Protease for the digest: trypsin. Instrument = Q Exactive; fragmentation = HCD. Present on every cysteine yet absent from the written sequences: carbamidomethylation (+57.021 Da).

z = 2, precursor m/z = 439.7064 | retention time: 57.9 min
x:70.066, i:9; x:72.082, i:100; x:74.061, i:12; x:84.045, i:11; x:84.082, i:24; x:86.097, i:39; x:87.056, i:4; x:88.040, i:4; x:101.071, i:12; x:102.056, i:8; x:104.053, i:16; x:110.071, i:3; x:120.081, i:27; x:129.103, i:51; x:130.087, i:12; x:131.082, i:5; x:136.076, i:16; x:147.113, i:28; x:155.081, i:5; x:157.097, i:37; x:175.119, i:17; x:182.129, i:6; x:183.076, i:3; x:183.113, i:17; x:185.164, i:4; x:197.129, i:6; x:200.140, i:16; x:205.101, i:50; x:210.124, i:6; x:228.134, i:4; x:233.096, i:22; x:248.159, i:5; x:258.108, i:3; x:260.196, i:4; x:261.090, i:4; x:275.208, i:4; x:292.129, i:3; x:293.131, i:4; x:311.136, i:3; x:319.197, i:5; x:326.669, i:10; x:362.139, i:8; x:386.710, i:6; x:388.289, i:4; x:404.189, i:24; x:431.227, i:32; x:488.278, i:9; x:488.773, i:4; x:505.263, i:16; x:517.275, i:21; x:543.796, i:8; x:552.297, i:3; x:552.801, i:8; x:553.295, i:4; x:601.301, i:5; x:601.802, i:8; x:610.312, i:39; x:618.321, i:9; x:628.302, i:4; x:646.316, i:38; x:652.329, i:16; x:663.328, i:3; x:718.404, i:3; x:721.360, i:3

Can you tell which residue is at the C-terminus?
It is arginine (R).

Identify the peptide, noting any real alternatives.
TMEIGGDR
Chance of being right: 98%

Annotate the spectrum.
m/z 205.10: a(2)
m/z 86.10: imm(L/I)
m/z 646.32: y(6)
m/z 404.19: y(4)
m/z 233.10: b(2)
m/z 517.28: y(5)
m/z 175.12: y(1)
m/z 104.05: imm(M)
m/z 74.06: a(1)
m/z 84.05: imm(E-H2O)
m/z 102.06: imm(E)
m/z 362.14: b(3)
m/z 628.30: y(6)-H2O
m/z 228.13: internal IGG
m/z 88.04: imm(D)

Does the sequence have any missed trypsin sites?
No missed sites.